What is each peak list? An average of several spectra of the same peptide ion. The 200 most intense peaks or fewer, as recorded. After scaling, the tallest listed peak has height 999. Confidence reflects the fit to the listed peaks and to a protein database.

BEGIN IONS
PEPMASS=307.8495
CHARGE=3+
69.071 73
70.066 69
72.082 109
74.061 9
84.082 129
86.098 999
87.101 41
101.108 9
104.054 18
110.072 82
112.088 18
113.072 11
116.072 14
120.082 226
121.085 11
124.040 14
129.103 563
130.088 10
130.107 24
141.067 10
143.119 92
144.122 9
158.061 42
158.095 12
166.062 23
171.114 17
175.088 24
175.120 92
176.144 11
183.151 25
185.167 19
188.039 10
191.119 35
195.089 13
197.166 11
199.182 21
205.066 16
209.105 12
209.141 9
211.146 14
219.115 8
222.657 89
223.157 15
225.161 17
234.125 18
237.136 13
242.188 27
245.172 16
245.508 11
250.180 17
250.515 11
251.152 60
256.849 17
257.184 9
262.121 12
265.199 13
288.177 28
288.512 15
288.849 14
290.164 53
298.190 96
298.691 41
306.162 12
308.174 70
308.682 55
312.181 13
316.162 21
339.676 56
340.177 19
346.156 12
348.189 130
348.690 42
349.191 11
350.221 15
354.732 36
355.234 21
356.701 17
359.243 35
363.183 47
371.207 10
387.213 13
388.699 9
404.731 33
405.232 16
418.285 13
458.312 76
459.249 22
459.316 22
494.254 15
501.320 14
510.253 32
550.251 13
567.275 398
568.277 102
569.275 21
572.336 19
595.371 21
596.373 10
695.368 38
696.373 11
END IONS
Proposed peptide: ILKGFGMR [99%]
Modifications: none
Chemical formula: C42H72N12O9S
Monoisotopic mass: 920.5266 Da
Matched intensity: 51%
Species: Escherichia coli
Residues whose order the peaks leave open: none
Peak assignments: 84.082 is immonium K-NH3, 86.098 is immonium L/I, 87.101 is immonium L/I iso1, 101.108 is immonium K, 104.054 is immonium M, 112.088 is immonium R-NH3, 120.082 is immonium F, 121.085 is immonium F iso1, 158.095 is y1-NH3, 175.120 is y1, 199.182 is a2, 242.188 is internal LK, 262.121 is internal GFG, 306.162 is y2, 339.676 is y6-NH3++, 340.177 is y6-NH3++ iso1, 346.156 is y3-NH3, 348.189 is y6++, 348.690 is y6++ iso1, 349.191 is y6++ iso2, 363.183 is y3, 404.731 is y7++, 405.232 is y7++ iso1, 510.253 is y4, 550.251 is y5-NH3, 567.275 is y5, 568.277 is y5 iso1, 569.275 is y5 iso2, 695.368 is y6, 696.373 is y6 iso1

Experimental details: Sample from Escherichia coli. Ions fragmented via HCD.